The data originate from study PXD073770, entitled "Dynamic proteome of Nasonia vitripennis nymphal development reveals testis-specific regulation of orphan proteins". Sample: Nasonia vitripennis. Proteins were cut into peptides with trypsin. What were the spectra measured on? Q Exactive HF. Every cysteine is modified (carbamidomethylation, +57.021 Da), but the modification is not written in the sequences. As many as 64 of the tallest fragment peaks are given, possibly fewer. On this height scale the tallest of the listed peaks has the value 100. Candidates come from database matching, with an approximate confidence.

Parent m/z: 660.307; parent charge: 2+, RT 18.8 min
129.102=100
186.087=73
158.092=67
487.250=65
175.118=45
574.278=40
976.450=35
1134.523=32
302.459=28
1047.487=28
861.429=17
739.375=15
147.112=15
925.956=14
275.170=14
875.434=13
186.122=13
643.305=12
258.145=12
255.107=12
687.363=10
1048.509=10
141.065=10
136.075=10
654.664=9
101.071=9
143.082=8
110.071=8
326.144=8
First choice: NASADSSLSPDQK
Confidence in the match: 0.99
Modifications: none; Formula: C52H86N16O24; Bond coverage: 9 of 12; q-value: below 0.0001; Protein match: Protein kinase C and casein kinase substrate in neurons protein 2 (100121912, A0A7M7HB75); Organism: Nasonia vitripennis; Observed mass: 1318.599 Da; Residues the ladder does not order: N1-A2, P10-D11
Marked peaks: 129.102 y(1)-H2O | 186.087 b(2) | 158.092 a(2) | 487.250 y(4) | 574.278 y(5) | 976.450 y(9) | 1134.523 y(11) | 1047.487 y(10) | 861.429 y(8) | 147.112 y(1) | 275.170 y(2) | 258.145 y(2)-NH3 | 255.107 b(3)-H2O | 687.363 y(6) | 101.071 Imm-Q | 326.144 b(4)-H2O